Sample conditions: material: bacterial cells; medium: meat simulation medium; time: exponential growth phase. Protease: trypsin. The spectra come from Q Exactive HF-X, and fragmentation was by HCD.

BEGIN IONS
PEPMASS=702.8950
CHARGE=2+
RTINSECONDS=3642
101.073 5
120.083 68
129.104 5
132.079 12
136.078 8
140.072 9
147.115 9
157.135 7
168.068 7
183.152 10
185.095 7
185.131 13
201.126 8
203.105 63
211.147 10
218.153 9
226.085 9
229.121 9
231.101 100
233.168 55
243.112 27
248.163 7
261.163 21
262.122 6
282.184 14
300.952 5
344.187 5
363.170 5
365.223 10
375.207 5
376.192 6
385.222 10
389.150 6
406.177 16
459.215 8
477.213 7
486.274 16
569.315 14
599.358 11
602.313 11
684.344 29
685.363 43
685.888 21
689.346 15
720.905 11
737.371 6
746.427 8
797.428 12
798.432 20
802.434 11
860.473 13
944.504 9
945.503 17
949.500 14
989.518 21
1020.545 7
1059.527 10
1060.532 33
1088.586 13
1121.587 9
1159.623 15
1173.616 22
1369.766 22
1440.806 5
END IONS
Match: ALVTAFLSPWSGR
P(correct): 0.98
Calculated mass: 1403.7561 Da; Mass error: +13.7 ppm; Explained intensity: 15%; Bond coverage: 7 of 12; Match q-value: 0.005; Order taken from the database: A1-L2, P9-R13
Marked peaks: 120.083 [immonium F], 157.135 [a2], 185.131 [b2], 602.313 [y5], 689.346 [y6], 802.434 [y7], 949.500 [y8], 1020.545 [y9], 1121.587 [y10]